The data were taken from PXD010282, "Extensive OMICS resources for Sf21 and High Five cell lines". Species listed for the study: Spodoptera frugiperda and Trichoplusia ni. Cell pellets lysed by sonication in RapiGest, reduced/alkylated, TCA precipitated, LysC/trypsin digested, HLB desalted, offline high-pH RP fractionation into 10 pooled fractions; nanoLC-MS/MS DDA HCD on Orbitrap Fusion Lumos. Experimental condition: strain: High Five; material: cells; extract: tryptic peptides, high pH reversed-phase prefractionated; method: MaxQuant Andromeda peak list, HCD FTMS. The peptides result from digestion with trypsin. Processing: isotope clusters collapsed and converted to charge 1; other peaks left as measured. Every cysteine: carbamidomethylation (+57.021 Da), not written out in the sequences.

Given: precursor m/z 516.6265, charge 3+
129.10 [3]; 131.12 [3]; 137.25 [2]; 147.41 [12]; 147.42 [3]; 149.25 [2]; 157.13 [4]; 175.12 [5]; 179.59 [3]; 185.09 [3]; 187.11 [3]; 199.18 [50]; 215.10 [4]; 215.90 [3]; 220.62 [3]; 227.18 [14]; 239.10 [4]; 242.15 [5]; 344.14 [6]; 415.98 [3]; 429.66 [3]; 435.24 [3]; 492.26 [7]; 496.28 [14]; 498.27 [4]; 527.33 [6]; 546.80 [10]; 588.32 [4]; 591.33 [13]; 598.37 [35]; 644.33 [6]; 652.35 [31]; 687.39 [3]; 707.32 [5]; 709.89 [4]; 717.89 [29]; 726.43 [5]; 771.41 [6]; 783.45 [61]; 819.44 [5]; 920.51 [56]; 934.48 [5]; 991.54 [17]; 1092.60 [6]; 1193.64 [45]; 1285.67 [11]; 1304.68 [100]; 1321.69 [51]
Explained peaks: y1 +R (175.12) | y5 (598.37) | y6 +Q (726.43) | y7 +G (783.45) | y8 +H (920.51) | y9 +A (991.54) | y9^2+ (496.28) | y10 +T (1092.60) | y10^2+ (546.80) | y11 +T (1193.64) | y12 +Q (1321.69) | y13^2+ +L (717.89) | b2 +IL (227.18) | b13^2+ (687.39) | y11-18^2+ (588.32) | y12-17 (1304.68) | y12-18^2+ (652.35) | a2 (199.18) | internal-LQ (242.15)
Plausible peptides:
* ILQTTAHGQPNLVR, 0.99
Modifications: none; Chemical formula: C67H114N22O20; Theoretical neutral mass: 1546.8580 Da; Mass error: -0.2 ppm; Intensity explained: 80%; Backbone bonds with an ion: 10 of 13; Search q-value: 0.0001; Taxon: Trichoplusia ni; Order taken from the database: P10-V13